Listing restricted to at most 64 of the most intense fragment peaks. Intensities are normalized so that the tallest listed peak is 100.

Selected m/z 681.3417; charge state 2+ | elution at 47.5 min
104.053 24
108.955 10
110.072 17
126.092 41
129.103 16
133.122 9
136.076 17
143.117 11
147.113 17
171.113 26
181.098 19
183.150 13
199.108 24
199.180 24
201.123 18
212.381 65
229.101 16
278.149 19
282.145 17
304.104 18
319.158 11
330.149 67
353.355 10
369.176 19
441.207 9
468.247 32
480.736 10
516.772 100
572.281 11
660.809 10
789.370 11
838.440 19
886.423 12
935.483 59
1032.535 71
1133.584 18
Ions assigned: 147.113 is y(1), 319.158 is y(3), 838.440 is y(7), 935.483 is y(8), 468.247 is y(8) 2+, 1032.535 is y(9), 516.772 is y(9) 2+, 1133.584 is y(10), 229.101 is b(2), 330.149 is b(3), 129.103 is y(1)-H2O, 171.113 is internal PT-CO, 181.098 is internal PT-H2O, 199.108 is internal PT, 282.145 is internal PPS, 104.053 is imm(M), 126.092 is imm(K(ac)-NH3), 136.076 is imm(Y), 143.117 is imm(K(ac))
Potential peptides:
* MPTPPSYK(+42.01)VGDK [firm]
Modified residues: acetylation on K8
Chemical formula: C61H96N14O19S
Mass error: -0.6 ppm
Share of listed intensity explained: 68%
Cleavages seen: 6 of 11
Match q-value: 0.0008
Protein match: Transketolase (Tkt, P40142)
Protein's organism: Mus musculus
Stretches of unproven order: M1-P2, S6-V9, G10-D11

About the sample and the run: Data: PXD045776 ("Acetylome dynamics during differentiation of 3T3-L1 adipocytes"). The sample under study is from Mus musculus. enzyme=trypsin. Note that the instrument was Q Exactive HF.